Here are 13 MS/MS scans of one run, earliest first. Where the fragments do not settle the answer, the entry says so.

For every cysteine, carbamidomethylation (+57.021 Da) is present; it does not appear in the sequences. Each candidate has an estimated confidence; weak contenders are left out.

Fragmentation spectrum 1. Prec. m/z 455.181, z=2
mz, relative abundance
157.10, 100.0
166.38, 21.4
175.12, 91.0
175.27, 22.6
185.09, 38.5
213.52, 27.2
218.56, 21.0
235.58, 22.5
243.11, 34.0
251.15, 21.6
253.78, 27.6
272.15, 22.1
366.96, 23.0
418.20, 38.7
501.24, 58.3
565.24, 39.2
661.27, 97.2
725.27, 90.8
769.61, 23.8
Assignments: 175.12 -> y1+ +R; 418.20 -> y3+ +QD; 565.24 -> y4+ +M(ox); 725.27 -> y5+ +C; 185.09 -> b2+ +SP; 501.24 -> y4-CH4SO+; 661.27 -> y5-CH4SO+; 157.10 -> a2+
Match: SPCM(ox)QDR [99%]
Modifications: oxidation on M4 | Monoisotopic mass: 908.3480 Da | Observed mass: 908.347 Da

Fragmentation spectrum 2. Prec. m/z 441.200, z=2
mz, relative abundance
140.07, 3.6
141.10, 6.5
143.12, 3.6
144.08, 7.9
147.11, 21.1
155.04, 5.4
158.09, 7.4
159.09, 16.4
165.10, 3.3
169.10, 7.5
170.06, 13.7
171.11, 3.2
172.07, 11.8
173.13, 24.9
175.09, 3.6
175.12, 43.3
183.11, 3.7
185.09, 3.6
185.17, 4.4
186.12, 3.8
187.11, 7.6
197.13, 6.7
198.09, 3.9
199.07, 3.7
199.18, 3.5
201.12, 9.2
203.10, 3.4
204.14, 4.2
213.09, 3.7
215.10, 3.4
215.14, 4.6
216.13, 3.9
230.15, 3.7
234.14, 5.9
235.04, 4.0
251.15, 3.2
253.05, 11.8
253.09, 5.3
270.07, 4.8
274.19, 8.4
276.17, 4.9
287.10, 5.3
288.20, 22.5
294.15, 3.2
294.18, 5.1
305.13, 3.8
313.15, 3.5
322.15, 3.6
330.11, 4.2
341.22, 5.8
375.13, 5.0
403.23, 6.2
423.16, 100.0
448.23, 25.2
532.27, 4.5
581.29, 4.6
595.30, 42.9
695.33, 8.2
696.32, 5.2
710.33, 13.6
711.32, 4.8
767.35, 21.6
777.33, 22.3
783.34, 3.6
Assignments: 175.12 -> y1+ +R; 288.20 -> y2+ +I; 448.23 -> y3+ +C; 595.30 -> y4+ +F; 710.33 -> y5+ +D; 767.35 -> y6+ +G; 172.07 -> b2+ +NG; 287.10 -> b3+ +D; 158.09 -> y1-NH3+; 155.04 -> b2-NH3+; 270.07 -> b3-NH3+; 144.08 -> a2+
Match: NGDFCIR [99%]
Modifications: only the fixed ones | Monoisotopic mass: 880.3861 Da | Observed mass: 880.385 Da

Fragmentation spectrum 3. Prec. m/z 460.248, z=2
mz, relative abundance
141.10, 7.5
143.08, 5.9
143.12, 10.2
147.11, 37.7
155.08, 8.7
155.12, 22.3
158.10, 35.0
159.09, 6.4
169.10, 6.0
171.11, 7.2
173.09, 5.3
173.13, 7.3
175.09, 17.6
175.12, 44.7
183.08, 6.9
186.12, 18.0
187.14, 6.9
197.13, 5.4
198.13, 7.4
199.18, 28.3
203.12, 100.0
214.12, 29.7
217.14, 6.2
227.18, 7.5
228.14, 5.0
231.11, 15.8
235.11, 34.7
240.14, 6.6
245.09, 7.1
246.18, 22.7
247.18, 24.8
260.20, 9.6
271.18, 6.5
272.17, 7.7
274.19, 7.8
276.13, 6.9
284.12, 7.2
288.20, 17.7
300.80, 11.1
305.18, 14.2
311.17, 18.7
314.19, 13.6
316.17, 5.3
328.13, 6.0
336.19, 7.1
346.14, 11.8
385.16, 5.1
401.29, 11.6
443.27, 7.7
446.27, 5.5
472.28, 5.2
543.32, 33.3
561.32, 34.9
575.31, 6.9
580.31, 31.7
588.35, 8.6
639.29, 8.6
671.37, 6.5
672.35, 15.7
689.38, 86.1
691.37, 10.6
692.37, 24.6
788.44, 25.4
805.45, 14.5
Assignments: 175.12 -> y1+ +R; 288.20 -> y2+ +L; 401.29 -> y3+ +L; 561.32 -> y4+ +C; 689.38 -> y5+ +Q; 788.44 -> y6+ +V; 231.11 -> b2+ +MV; 271.18 -> y2-NH3+; 672.35 -> y5-NH3+; 203.12 -> a2+
Match: MVQCLLR [99%]
Modifications: only the fixed ones | Monoisotopic mass: 918.4779 Da | Observed mass: 918.481 Da

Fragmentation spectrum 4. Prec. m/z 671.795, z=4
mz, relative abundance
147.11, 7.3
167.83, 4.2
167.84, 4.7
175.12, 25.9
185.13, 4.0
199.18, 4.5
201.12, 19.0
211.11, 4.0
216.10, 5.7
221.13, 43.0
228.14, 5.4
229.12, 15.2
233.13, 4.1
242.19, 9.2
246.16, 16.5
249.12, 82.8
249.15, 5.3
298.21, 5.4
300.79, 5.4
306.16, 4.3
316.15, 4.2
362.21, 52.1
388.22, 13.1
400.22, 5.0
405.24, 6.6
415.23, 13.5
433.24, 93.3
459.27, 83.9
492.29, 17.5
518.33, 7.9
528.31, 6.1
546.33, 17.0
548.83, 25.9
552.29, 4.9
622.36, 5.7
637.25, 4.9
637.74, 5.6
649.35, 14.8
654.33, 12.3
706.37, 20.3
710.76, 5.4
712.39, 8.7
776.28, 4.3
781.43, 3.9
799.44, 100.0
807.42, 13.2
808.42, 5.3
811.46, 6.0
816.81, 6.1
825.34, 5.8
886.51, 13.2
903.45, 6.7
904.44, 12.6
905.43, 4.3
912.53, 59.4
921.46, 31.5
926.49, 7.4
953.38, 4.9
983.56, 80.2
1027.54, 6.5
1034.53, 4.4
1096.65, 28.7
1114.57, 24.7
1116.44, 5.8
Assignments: 175.12 -> y1+ +R; 306.16 -> y2+ +M; 552.29 -> y4+ +FV; 649.35 -> y5+ +P; 706.37 -> y6+ +G; 807.42 -> y7+ +T; 921.46 -> y8+ +N; 1034.53 -> y9+ +I; 228.14 -> b2+ +VQ; 825.34 -> b6+; 637.25 -> b11++; 710.76 -> b12++ +M(ox); 903.45 -> y8-H2O+; 904.44 -> y8-NH3+; 211.11 -> b2-NH3+; 816.81 -> b14-H2O++
Match: VQHCHYCSGSGM(ox)ETINTGPFVMR [90%]
Modifications: oxidation on M12 | Monoisotopic mass: 2683.1400 Da | Observed mass: 2683.151 Da
Apparently also in the isolation window: VESTDVSDLLHK (2+, m/z 671.85): 147.11 -> y1+; 229.12 -> b2+; 316.15 -> b3+; 712.39 -> y6+; 811.46 -> y7+; 926.49 -> y8+; 1027.54 -> y9+; 1114.57 -> y10+

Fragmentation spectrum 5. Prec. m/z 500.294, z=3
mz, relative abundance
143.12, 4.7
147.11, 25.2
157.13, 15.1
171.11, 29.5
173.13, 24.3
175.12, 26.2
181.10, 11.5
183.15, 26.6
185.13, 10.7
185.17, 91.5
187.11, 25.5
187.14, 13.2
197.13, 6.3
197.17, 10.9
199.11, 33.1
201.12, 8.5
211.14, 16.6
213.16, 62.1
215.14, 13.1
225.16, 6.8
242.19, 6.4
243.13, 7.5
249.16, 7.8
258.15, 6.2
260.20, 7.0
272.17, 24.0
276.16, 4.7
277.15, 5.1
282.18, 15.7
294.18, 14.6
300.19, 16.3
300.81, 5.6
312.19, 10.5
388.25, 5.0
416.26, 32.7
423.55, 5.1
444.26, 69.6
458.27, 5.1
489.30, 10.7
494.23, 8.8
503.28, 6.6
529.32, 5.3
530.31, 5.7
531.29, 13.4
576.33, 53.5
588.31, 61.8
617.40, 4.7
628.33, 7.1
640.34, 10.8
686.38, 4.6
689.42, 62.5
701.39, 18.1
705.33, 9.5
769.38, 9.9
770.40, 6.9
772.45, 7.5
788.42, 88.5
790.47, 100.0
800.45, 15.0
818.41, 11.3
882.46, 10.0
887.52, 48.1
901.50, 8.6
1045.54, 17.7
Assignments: 147.11 -> y1+ +K; 276.16 -> y2+ +E; 503.28 -> y4+ +NL; 640.34 -> y5+ +H; 769.38 -> y6+ +E; 882.46 -> y7+ +L; 1045.54 -> y8+ +Y; 242.19 -> b2+ +KL; 617.40 -> b5+ +VIY; 258.15 -> y2-H2O+; 225.16 -> b2-NH3+
Match: KLVIYLEHNLEK [90%]
Modifications: none | Monoisotopic mass: 1497.8555 Da | Observed mass: 1497.860 Da

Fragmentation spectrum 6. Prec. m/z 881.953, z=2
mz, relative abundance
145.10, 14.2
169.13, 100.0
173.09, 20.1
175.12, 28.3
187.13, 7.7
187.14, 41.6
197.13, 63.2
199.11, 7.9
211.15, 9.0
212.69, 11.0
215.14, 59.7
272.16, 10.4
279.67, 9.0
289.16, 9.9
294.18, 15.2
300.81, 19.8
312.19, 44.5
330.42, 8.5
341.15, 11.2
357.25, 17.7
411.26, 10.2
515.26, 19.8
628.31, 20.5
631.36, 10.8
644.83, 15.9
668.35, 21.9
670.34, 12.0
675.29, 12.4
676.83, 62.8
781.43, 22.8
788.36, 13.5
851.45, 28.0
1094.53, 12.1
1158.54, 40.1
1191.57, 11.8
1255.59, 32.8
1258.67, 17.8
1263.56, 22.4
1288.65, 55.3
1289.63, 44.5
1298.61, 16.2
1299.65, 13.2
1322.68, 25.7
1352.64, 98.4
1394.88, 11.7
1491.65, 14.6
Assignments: 175.12 -> y1+ +R; 1158.54 -> y10+; 1255.59 -> y11+ +P; 628.31 -> y11++; 1352.64 -> y12+ +P; 676.83 -> y12++; 215.14 -> b2+ +TL; 312.19 -> b3+ +P; 411.26 -> b4+ +V; 1288.65 -> y12-CH4SO+; 644.83 -> y12-CH4SO++; 197.13 -> b2-H2O+; 294.18 -> b3-H2O+; 187.14 -> a2+; 211.15 -> LP internal
Match: TLPVPPPEAHASM(ox)MLR [50%]; or TLPVPPPEAHASMM(ox)LR [40%]
Same sequence; the site is what is uncertain.
Observed mass: 1761.891 Da

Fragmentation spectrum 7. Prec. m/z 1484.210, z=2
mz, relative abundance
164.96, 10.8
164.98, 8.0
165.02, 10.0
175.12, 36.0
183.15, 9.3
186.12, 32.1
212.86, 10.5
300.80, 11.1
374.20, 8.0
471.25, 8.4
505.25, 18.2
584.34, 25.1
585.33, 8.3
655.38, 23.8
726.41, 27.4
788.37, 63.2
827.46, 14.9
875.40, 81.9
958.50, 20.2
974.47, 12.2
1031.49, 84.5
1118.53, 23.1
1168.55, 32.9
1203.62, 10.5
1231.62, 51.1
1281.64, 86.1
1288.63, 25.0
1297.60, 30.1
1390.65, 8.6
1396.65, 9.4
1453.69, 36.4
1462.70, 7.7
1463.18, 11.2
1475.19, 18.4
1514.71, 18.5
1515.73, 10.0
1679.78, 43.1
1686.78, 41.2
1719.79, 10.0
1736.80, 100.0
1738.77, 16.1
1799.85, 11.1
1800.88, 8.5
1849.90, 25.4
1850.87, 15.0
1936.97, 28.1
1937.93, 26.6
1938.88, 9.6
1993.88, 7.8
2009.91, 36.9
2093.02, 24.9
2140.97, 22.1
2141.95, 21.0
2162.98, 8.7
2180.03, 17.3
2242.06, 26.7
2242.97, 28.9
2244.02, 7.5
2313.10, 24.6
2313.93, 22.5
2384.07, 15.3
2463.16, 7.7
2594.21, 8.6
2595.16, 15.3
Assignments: 175.12 -> y1+ +R; 505.25 -> y4+ +CAV; 788.37 -> y7+ +PGE; 875.40 -> y8+ +S; 974.47 -> y9+ +V; 1031.49 -> y10+ +G; 1168.55 -> y11+ +H; 1281.64 -> y12+ +L; 1396.65 -> y13+ +D; 1453.69 -> y14+ +G; 1679.78 -> y16+ +PE; 1736.80 -> y17+ +G; 1849.90 -> y18+ +I; 2009.91 -> y19+ +C; 2140.97 -> y20+ +M; 2384.07 -> y23+ +AAT; 2594.21 -> y25+ +PI; 1297.60 -> y25++; 374.20 -> b4+; 471.25 -> b5+ +P; 584.34 -> b6+ +I; 655.38 -> b7+ +A; 726.41 -> b8+ +A; 827.46 -> b9+ +T; 958.50 -> b10+ +M; 1118.53 -> b11+ +C; 1231.62 -> b12+ +I; 1288.63 -> b13+ +G; 1686.78 -> b17+; 1799.85 -> b18+ +L; 2093.02 -> b21+ +HGV; 2180.03 -> b22+ +S; 2463.16 -> b25+ +PGE; 1719.79 -> y17-NH3+; 1203.62 -> a12+; 1475.19 -> parent-H2O++; 186.12 -> GK internal
Match: TSGKPIAATMCIGPEGDLHGVSPGECAVR [99%]
Modifications: only the fixed ones | Monoisotopic mass: 2966.4048 Da | Observed mass: 2966.405 Da

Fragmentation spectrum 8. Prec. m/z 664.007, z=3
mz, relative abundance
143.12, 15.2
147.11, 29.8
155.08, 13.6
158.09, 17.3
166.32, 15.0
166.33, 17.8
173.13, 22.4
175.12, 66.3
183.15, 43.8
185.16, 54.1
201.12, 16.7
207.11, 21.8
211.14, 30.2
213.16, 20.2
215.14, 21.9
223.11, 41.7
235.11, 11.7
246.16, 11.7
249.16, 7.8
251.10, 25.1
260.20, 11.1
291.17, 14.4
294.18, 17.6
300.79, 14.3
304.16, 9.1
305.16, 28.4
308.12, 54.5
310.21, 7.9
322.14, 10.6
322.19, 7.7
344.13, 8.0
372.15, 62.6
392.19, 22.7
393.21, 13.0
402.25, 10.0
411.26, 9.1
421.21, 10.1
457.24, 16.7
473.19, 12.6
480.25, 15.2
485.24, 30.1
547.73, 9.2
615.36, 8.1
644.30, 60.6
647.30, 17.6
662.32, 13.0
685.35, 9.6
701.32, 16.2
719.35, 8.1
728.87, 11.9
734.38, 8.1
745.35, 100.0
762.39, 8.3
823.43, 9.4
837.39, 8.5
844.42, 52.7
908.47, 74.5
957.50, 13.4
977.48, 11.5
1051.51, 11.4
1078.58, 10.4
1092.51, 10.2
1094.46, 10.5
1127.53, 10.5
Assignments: 175.12 -> y1+ +R; 246.16 -> y2+ +A; 615.36 -> y5+ +QQL; 762.39 -> y6+ +M(ox); 977.48 -> y8+ +TN; 1092.51 -> y9+ +D; 728.87 -> y13++; 213.16 -> b2+ +VL; 158.09 -> y1-NH3+; 480.25 -> y8-H2O++; 837.39 -> y15-NH3++; 185.16 -> a2+
Match: VLSYAPGPLDTNM(ox)QQLAR [90%]
Modifications: oxidation on M13 | Monoisotopic mass: 1988.9990 Da | Observed mass: 1988.999 Da

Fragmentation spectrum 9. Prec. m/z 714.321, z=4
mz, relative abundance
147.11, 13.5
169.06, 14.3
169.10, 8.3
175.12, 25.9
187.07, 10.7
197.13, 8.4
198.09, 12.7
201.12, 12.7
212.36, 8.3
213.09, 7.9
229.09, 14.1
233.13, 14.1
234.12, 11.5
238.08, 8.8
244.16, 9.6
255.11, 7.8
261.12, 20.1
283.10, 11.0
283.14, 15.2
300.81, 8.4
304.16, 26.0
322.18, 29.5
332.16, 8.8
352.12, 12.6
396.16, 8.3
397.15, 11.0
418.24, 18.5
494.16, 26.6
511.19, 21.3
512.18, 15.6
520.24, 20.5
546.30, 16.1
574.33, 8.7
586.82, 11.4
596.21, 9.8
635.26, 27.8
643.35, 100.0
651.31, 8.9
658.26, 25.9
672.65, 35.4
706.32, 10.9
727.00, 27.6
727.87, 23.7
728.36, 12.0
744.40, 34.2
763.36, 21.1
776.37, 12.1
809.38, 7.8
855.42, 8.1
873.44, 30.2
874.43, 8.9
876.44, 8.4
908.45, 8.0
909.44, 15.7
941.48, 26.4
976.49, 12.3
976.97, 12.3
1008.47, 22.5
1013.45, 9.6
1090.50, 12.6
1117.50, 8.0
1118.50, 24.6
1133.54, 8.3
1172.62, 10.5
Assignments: 175.12 -> y1+ +R; 304.16 -> y2+ +E; 520.24 -> y4+ +SE; 635.26 -> y5+ +D; 763.36 -> y6+ +K; 876.44 -> y7+ +L; 1133.54 -> y9+ +EQ; 727.87 -> y12++ +HAL; 1008.47 -> y17++; 672.65 -> y17+++; 727.00 -> y18+++ +Y; 187.07 -> b2+ +EG; 169.06 -> b2-H2O+; 283.10 -> b4-H2O+; 397.15 -> b5-H2O+; 511.19 -> b6-H2O+; 512.18 -> b6-NH3+; 658.26 -> b7-H2O+; 229.09 -> GGN internal
Match: EGGGNNFYGEEM(ox)VHALEQLKDSEER [90%]
Modifications: oxidation on M12 | Monoisotopic mass: 2853.2512 Da | Observed mass: 2853.255 Da
Apparently also in the isolation window: YPAPVTSLKPRPDGTWDVETPQGSVR (4+, m/z 714.12): 261.12 -> b2+; 332.16 -> b3+; 418.24 -> y4+; 546.30 -> y5+; 643.35 -> y6+; 744.40 -> y7+; 873.44 -> y8+

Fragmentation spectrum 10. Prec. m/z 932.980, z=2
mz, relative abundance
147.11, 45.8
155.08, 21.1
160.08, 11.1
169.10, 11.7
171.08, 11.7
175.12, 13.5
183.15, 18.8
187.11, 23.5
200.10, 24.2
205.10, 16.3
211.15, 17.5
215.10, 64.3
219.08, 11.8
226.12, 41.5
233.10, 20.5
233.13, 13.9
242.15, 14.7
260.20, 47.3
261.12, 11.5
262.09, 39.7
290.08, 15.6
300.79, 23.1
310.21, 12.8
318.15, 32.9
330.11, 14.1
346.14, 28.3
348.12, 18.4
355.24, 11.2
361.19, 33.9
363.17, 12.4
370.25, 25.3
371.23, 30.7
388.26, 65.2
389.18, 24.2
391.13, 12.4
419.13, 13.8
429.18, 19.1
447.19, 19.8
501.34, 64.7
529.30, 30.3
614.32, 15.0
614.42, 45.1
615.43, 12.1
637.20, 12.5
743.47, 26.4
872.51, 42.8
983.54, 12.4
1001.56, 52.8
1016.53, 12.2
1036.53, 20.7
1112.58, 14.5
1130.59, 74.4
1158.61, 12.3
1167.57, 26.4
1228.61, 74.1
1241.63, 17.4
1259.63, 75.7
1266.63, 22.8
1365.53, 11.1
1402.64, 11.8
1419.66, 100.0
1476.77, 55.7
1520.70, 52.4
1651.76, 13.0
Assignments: 147.11 -> y1+ +K; 529.30 -> y5+; 1036.53 -> y10+; 1167.57 -> y11+ +M; 1266.63 -> y12+ +V; 1476.77 -> y14+ +PI; 261.12 -> b2+ +YP; 318.15 -> b3+ +G; 389.18 -> b4+ +A; 233.13 -> a2+; 361.19 -> a4+
Match: YPGAPIVMGYTSVGPEVK [90%]
Modifications: none | Monoisotopic mass: 1863.9441 Da | Observed mass: 1863.945 Da
Apparently also in the isolation window: VDMTCEEEEELLQLK (2+, m/z 933.42): 215.10 -> b2+; 260.20 -> y2+; 346.14 -> b3+; 388.26 -> y3+; 447.19 -> b4+; 501.34 -> y4+; 743.47 -> y6+; 872.51 -> y7+; 1001.56 -> y8+; 1130.59 -> y9+; 1259.63 -> y10+; 1419.66 -> y11+; 1651.76 -> y13+

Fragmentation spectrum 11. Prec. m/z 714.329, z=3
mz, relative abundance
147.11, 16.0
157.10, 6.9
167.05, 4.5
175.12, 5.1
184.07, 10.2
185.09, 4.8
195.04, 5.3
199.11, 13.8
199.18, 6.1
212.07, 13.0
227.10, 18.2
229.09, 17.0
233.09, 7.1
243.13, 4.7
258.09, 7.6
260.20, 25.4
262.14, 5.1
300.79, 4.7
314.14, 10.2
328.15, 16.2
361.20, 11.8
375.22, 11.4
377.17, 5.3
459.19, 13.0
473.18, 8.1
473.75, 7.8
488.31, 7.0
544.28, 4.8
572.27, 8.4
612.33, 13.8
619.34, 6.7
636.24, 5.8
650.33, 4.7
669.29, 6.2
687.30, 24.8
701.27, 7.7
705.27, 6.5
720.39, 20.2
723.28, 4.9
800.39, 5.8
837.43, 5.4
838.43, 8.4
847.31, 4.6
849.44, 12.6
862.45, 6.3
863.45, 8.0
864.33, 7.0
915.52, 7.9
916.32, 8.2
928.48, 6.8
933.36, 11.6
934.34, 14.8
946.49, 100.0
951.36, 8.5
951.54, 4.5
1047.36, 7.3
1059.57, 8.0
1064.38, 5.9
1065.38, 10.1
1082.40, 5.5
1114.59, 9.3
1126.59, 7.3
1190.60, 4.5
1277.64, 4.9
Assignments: 147.11 -> y1+ +K; 260.20 -> y2+ +L; 375.22 -> y3+ +D; 488.31 -> y4+ +I; 619.34 -> y5+ +M; 720.39 -> y6+ +T; 849.44 -> y7+ +E; 946.49 -> y8+ +P; 473.75 -> y8++; 1059.57 -> y9+ +L; 1190.60 -> y10+ +M; 1277.64 -> y11+ +S; 229.09 -> b2+ +NN; 701.27 -> b6+; 864.33 -> b7+ +Y; 951.36 -> b8+ +S; 1082.40 -> b9+ +M; 928.48 -> y8-H2O+; 212.07 -> b2-NH3+; 847.31 -> b7-NH3+; 933.36 -> b8-H2O+; 934.34 -> b8-NH3+; 1064.38 -> b9-H2O+; 1065.38 -> b9-NH3+; 199.11 -> PE-CO internal; 227.10 -> PE internal; 233.09 -> TM internal; 258.09 -> PC internal; 328.15 -> PET internal; 459.19 -> PETM internal; 473.18 -> NPCT internal; 572.27 -> PETMI internal; 636.24 -> PCTNY internal; 687.30 -> PETMID internal; 723.28 -> PCTNYS internal
Match: NNPCTNYSMLPETMIDLK [99%]
Modifications: only the fixed ones | Monoisotopic mass: 2139.9639 Da | Observed mass: 2139.965 Da

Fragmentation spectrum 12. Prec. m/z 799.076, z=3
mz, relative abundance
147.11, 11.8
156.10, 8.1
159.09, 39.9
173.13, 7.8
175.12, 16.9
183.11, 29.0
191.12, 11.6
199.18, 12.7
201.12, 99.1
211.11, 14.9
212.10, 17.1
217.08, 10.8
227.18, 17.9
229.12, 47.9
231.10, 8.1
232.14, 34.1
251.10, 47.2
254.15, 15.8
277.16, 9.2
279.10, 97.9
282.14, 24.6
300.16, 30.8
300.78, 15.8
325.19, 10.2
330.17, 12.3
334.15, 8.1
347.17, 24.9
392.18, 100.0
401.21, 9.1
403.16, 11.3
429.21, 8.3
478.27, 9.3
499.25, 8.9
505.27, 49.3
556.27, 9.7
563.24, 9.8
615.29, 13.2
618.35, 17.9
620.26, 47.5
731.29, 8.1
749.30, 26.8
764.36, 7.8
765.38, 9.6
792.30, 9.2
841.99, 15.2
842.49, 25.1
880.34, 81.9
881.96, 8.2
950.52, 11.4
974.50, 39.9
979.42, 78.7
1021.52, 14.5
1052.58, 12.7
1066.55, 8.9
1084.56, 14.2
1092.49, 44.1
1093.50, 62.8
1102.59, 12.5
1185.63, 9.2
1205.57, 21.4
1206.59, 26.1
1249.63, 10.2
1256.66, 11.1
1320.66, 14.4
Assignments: 499.25 -> y4+; 556.27 -> y5+ +G; 764.36 -> y7+ +HA; 974.50 -> y9+ +PL; 1102.59 -> y10+ +K; 1249.63 -> y11+ +M(ox); 1320.66 -> y12+ +A; 881.96 -> y16++; 229.12 -> b2+ +EV; 300.16 -> b3+ +A; 1185.63 -> y11-CH4SO+; 1256.66 -> y12-CH4SO+; 211.11 -> b2-H2O+; 282.14 -> b3-H2O+; 429.21 -> b4-H2O+; 615.29 -> b5-H2O+; 201.12 -> a2+; 330.17 -> SEL internal; 403.16 -> WSE internal; 159.09 -> immonium W
Match: EVAFWSELLAM(ox)KPLHAGHTEL [99%]
Modifications: oxidation on M11 | Monoisotopic mass: 2394.2042 Da | Observed mass: 2394.206 Da
Apparently also in the isolation window: DYLLLVMEGTDDGR (2+, m/z 798.88): 175.12 -> y1+; 232.14 -> y2+; 279.10 -> b2+; 347.17 -> y3+; 392.18 -> b3+; 505.27 -> b4+; 618.35 -> b5+; 620.26 -> y6+; 749.30 -> y7+; 880.34 -> y8+; 979.42 -> y9+; 1092.49 -> y10+; 1205.57 -> y11+

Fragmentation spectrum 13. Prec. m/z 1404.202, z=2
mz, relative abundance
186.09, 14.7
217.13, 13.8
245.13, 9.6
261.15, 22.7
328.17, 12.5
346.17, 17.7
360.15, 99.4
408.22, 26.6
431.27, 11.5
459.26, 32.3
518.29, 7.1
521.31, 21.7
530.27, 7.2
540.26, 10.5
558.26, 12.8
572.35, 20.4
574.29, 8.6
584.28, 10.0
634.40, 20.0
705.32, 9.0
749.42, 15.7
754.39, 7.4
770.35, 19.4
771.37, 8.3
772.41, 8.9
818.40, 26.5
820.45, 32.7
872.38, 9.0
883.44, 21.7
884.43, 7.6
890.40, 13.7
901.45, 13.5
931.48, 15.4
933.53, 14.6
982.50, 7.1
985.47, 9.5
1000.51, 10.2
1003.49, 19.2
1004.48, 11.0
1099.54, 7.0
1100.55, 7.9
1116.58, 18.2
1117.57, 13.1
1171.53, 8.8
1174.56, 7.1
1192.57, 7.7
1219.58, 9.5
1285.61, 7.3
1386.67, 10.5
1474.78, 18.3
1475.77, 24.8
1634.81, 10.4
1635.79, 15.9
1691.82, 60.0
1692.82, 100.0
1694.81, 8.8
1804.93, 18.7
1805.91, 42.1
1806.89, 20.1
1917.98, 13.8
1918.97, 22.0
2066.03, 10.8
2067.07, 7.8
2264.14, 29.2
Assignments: 261.15 -> y2+ +NK; 408.22 -> y3+ +F; 521.31 -> y4+ +L; 634.40 -> y5+ +I; 749.42 -> y6+ +D; 820.45 -> y7+ +A; 933.53 -> y8+ +I; 1474.78 -> y13+; 1634.81 -> y14+ +C; 1691.82 -> y15+ +G; 1804.93 -> y16+ +I; 1917.98 -> y17+ +L; 186.09 -> b2+ +GQ; 890.40 -> b8+; 1003.49 -> b9+ +L; 1116.58 -> b10+ +I; 872.38 -> b8-H2O+; 985.47 -> b9-H2O+; 1099.54 -> b10-NH3+; 1386.67 -> b13-H2O+; 328.17 -> PTF-H2O internal; 346.17 -> PTF internal; 360.15 -> PFD internal; 431.27 -> FLIG internal; 459.26 -> PTFL internal; 584.28 -> PCNVI internal; 705.32 -> PFDPTF internal; 1100.55 -> b10-NH3+ isotope; 1692.82 -> y15+ isotope; 1918.97 -> y17+ isotope
Match: GQPFDPTFLIGCAPCNVIADILFNK [99%]
Modifications: only the fixed ones | Monoisotopic mass: 2806.3822 Da | Observed mass: 2806.389 Da

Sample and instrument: The sample derives from Rattus norvegicus. Experimental condition: strain: Sprague-Dawley; material: liver; treatment: none (standard diet alone); dose: 0 mg/kg body weight; medium: standard diet; time: 12 weeks. Proteolysis was carried out with trypsin. Setup: Q Exactive, HCD.